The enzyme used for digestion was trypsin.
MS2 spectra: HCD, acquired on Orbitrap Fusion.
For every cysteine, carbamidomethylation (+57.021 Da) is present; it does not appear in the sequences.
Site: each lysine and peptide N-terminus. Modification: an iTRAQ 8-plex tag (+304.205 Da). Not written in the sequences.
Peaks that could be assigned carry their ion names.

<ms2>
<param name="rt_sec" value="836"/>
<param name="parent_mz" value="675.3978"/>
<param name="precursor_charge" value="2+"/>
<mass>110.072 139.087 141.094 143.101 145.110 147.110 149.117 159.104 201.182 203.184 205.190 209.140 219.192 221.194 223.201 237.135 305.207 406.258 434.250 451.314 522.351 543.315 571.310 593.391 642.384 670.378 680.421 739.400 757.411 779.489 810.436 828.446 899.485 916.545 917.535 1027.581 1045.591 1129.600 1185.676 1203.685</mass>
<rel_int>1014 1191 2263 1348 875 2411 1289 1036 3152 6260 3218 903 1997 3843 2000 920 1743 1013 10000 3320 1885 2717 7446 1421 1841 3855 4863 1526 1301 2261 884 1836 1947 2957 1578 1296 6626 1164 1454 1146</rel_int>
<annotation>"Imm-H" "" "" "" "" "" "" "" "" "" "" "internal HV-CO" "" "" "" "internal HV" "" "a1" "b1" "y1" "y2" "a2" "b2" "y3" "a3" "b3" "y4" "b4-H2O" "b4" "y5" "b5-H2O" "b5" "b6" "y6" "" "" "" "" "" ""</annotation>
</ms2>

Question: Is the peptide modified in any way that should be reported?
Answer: Negative.

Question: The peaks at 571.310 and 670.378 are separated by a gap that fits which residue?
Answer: A residue mass of 99.068, that of valine (V), matches the observed gap of 99.068.

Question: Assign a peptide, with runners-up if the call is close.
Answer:
#1 EHVSAAK, confident

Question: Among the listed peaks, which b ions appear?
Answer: b1, b2, b3, b4, b5 and b6.